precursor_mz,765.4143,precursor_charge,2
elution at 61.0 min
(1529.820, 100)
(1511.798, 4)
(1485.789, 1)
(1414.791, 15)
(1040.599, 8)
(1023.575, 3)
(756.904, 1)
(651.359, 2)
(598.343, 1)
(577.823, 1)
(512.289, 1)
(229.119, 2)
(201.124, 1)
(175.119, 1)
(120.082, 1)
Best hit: DIFNPQTVGVGRAR
Estimated confidence: 0.90
Modifications: none
Formula: C66H108N22O20
Mass error: +2.0 ppm
Bond coverage: 5 of 13
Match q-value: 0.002
Source protein: Sorting nexin-12 (SNX12, Q9UMY4)
Protein positions: 33-46
Species: Homo sapiens
Residues the ladder does not order: P5-A13
Peaks accounted for: [(120.082, "imm. F"), (175.119, "y1"), (201.124, "a2"), (229.119, "b2"), (512.289, "y10-NH3++"), (577.823, "y11++"), (598.343, "y6-NH3"), (651.359, "y12++"), (756.904, "precursor-NH3++"), (1023.575, "y10-NH3"), (1040.599, "y10"), (1414.791, "y13"), (1529.820, "precursor")]

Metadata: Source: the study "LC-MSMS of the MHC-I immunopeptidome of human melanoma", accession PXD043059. Derived from Homo sapiens. Sample details: extract: MHC class I immunoprecipitated peptides. The samples were not digested with a protease. The experiment used orbitrap as its mass spectrometer.